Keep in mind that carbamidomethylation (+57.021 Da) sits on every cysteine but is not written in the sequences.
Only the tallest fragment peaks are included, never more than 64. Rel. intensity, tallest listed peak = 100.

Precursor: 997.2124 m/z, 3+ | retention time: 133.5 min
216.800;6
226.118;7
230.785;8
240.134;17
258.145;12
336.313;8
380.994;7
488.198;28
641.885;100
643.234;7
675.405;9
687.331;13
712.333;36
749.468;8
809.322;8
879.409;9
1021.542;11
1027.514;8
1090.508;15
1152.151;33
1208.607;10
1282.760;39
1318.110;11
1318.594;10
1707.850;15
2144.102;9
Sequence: AKPSSTDPVIPPITMGDPPIGFRDVLLR [60%]
Observed mass: 2988.615 Da
Annotation:
mz,ion
641.89,y11^2
1282.76,y11
1152.15,y21^2
488.20,int(PSSTD)
1707.85,b17
687.33,b7

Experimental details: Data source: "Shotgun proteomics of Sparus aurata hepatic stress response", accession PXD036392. This sample is of Sparus aurata origin. Conditions of this sample: material: liver; trial: overcrowding; time: 54 days. Proteins were digested with trypsin. Note that the instrument was Q Exactive.